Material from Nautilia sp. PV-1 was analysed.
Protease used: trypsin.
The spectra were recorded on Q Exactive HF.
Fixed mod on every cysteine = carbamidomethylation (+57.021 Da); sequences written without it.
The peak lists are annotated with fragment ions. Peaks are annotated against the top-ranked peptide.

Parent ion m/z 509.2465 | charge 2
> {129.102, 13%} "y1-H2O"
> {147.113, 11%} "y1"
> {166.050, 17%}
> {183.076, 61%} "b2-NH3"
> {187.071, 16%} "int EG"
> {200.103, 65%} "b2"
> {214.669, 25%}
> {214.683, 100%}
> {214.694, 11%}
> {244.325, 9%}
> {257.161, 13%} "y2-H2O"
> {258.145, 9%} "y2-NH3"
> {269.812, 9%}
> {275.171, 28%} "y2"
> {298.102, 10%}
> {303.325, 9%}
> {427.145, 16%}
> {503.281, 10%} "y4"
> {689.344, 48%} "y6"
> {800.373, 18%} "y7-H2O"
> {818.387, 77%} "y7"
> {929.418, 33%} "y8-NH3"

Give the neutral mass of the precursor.
Applying (m/z − 1.00728) × 2 yields 1016.478 Da.

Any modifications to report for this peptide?
The answer is no.

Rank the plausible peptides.
AQEGEEVQK
Confidence in the match: firm, 99%
Lower-ranked matches: none

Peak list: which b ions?
b2.

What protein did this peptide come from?
Septum site-determining protein MinD (minD, B9LA89, Nautilia profundicola), residues 166 to 174.

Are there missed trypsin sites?
No, none.

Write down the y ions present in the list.
y1, y2, y4, y6 and y7.